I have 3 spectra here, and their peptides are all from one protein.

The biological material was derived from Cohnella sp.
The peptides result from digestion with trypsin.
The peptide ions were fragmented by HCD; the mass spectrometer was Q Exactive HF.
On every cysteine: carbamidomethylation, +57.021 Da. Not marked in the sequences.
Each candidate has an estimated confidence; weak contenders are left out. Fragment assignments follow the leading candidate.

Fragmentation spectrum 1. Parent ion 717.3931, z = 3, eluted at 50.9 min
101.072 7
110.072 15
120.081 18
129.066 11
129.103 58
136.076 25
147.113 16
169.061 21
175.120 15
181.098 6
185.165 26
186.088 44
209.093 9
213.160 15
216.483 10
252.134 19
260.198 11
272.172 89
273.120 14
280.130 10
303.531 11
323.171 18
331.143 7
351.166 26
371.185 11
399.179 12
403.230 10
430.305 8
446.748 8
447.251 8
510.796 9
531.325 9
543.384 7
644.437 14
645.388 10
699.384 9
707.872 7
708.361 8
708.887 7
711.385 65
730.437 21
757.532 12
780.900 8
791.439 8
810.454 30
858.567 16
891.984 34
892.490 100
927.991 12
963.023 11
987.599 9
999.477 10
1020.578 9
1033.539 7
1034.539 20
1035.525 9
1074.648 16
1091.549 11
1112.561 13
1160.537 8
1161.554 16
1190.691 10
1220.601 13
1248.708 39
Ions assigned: y_1 +R 175.120 | y_5 531.325 | y_8 +PTY 892.490 | y_8++ 446.748 | y_9 +K 1020.578 | y_9++ 510.796 | y_11 +GL 1190.691 | y_12++ +V 645.388 | y_14++ +GI 730.437 | y_15++ +C 810.454 | y_16++ +Y 891.984 | y_18++ +AA 963.023 | b_2-NH3 209.093 | b_3-NH3 280.130 | b_4-NH3 351.166 | b_10-H2O 999.477 | b_11-H2O 1112.561 | a_1 101.072 | p-H2O+++ 711.385 | internal CGI 331.143 | immonium Y 136.076 | y_8++ isotope 447.251
Best hit: QPAAYCGIVGLKPTYGLVSR
P(correct): 0.90

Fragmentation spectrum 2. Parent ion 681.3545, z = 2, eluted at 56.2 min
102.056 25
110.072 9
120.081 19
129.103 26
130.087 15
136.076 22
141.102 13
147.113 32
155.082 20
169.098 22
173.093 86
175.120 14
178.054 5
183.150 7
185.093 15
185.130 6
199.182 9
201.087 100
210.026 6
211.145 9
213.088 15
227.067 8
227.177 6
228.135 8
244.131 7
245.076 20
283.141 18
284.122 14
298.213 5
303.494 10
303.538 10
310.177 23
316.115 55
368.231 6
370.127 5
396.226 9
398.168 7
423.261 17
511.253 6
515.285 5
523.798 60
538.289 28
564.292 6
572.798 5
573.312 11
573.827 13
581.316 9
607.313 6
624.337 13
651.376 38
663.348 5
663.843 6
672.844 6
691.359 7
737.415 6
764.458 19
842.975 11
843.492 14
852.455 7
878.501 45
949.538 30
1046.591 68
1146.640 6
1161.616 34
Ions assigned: y_1 +K 147.113 | y_2 +Y 310.177 | y_3 +L 423.261 | y_4 +D 538.289 | y_5 +L 651.376 | y_6 +L 764.458 | y_7 +N 878.501 | y_8 +A 949.538 | y_9 +P 1046.591 | y_9++ 523.798 | y_10 +D 1161.616 | y_10++ 581.316 | b_2 +AE 201.087 | b_3 +D 316.115 | y_1-H2O 129.103 | y_1-NH3 130.087 | y_9-NH3++ 515.285 | y_10-NH3++ 572.798 | a_2 173.093 | p-NH3++ 672.844 | internal PA-CO 141.102 | internal PA 169.098 | internal DP-CO 185.093 | internal LL-CO 199.182 | internal DP 213.088 | internal ED-H2O 227.067 | internal LL 227.177 | internal NL 228.135 | internal ED 245.076 | internal PAN 283.141 | internal PANL 396.226 | internal DPAN 398.168 | internal PANLLD 624.337 | immonium E 102.056 | immonium Y 136.076
Best hit: AEDPANLLDLYK
P(correct): 0.99

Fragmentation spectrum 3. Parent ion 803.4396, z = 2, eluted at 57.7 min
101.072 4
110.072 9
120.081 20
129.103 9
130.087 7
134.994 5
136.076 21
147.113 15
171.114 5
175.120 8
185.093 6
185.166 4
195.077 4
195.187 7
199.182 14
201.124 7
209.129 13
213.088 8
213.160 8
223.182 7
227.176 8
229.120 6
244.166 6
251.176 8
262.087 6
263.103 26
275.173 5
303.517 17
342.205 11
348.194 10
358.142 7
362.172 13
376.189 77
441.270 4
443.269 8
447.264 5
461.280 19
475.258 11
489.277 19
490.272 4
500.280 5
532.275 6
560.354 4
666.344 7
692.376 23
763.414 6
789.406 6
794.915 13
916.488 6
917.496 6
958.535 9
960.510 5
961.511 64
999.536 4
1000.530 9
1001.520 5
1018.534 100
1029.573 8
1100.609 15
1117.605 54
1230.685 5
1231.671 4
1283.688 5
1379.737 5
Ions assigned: y_1 +R 175.120 | y_6 692.376 | y_7 +A 763.414 | y_9 +PT 961.511 | y_10 +G 1018.534 | y_11 +V 1117.605 | y_12 +I 1230.685 | b_2 +FD 263.103 | b_3 +L 376.189 | b_4 +I 489.277 | y_10-H2O 1000.530 | y_10-NH3 1001.520 | a_3 348.194 | a_4 461.280 | p-NH3++ 794.915 | internal IV-CO 185.166 | internal LI-CO 199.182 | internal DL-CO 201.124 | internal IV 213.160 | internal LI 227.176 | internal DL 229.120 | internal DLI 342.205 | internal DLIV 441.270 | immonium F 120.081
Best hit: FDLIVGPTAPTTAFR
P(correct): 0.99

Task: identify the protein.
Glutamyl-tRNA(Gln) amidotransferase subunit A (gatA, A0ABT6TL19, Cohnella hashimotonis).

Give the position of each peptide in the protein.
QPAAYCGIVGLKPTYGLVSR (179-198), AEDPANLLDLYK (331-342), FDLIVGPTAPTTAFR (394-408).

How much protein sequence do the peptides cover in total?
covered=47; length=483 residues; coverage=10%